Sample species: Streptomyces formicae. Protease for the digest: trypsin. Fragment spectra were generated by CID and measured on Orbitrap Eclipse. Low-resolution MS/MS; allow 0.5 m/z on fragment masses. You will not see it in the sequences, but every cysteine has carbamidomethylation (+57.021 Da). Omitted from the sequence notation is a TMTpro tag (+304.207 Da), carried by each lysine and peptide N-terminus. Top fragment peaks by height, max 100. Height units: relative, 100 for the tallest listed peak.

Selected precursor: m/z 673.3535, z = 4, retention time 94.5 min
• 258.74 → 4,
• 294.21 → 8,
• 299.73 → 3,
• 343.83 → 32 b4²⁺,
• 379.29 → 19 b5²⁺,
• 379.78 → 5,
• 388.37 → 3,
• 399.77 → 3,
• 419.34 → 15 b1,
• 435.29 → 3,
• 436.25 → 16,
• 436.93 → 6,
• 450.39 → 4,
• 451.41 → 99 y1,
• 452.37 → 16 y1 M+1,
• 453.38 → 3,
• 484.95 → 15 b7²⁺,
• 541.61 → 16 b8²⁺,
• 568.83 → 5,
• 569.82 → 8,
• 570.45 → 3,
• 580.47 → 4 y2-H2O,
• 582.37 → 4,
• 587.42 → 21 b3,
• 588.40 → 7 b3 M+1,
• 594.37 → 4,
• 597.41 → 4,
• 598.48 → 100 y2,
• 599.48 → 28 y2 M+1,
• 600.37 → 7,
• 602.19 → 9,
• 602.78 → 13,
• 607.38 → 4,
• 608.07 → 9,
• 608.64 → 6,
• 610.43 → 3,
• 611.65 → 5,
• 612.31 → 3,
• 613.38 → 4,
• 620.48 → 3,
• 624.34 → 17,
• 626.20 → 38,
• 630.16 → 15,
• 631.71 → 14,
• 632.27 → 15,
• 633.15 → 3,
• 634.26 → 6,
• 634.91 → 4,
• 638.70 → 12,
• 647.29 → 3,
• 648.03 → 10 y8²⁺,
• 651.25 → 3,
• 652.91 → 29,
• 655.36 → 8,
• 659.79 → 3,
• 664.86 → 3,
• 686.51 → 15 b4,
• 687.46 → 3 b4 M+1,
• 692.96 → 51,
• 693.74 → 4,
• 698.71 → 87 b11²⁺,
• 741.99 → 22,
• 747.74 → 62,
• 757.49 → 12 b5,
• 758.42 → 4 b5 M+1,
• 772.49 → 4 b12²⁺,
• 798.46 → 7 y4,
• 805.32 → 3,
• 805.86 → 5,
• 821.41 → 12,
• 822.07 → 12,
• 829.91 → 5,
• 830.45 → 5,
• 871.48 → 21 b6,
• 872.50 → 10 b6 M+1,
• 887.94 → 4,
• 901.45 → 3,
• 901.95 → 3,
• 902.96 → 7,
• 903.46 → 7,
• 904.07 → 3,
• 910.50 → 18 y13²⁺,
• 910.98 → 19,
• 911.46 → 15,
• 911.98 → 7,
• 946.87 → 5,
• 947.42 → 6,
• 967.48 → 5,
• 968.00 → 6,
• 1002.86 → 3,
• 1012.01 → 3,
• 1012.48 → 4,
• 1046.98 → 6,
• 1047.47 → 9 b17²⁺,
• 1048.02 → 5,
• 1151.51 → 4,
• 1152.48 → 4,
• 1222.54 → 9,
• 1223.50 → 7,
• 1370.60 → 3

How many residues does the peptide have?
19 residues in total.

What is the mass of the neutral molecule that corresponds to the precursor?
From (m/z − 1.00728) × 4 we get 2689.385 Da.

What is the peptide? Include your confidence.
1. NPAVANPLGEEFDYAEAFK | 99%

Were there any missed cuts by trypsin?
No missed sites.